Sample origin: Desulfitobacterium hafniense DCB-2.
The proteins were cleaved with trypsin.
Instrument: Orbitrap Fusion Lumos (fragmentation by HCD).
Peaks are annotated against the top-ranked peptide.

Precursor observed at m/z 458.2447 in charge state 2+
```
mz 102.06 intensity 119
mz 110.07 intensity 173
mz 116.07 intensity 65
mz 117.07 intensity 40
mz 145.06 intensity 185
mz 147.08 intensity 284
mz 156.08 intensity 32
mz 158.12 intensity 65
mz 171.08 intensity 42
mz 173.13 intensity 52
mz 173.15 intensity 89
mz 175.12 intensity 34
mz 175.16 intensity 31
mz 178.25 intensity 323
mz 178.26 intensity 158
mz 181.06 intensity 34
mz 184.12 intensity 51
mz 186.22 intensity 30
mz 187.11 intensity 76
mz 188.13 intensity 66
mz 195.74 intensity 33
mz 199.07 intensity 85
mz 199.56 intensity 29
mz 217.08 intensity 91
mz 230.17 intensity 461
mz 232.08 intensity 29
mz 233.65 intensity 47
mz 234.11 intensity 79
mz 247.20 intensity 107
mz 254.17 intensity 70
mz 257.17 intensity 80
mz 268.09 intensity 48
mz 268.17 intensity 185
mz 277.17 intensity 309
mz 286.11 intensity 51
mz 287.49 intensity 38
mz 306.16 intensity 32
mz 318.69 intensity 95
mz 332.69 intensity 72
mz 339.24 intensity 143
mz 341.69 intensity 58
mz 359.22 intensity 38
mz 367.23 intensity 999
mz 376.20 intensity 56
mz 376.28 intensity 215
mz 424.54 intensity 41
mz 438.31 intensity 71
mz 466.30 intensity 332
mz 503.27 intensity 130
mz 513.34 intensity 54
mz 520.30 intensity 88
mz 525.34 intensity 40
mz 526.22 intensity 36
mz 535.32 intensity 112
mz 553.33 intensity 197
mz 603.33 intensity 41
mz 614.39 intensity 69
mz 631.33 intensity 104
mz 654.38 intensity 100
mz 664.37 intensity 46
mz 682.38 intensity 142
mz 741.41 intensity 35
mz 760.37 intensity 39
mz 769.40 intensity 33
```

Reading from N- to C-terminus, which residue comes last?
Alanine, written A.

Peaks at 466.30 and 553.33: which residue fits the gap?
With a residue mass of 87.03, serine (S) matches the gap of 87.03.

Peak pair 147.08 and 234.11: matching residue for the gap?
For a gap of 87.03, the match is serine (S), with residue mass 87.03.

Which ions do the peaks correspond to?
imm E	102.06
imm H	110.07
y2	147.08
intact tag	230.17
y3	234.11
b4-H2O++	332.69
a1	339.24
b4++	341.69
b1	367.23
b5-H2O++	376.20
a2	438.31
b2	466.30
a3	525.34
b3-H2O	535.32
b3	553.33
a4	654.38
b4-H2O	664.37
b4	682.38
a5	741.41
b5	769.40

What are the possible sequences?
#1 [TMT6plex]-HVSESGA [95%]

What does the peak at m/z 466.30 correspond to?
The identity of the m/z 466.30 peak is b2: the first 2 residues (HV), charge 1+.

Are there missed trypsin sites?
Missed sites: 0.

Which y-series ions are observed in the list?
y2 and y3.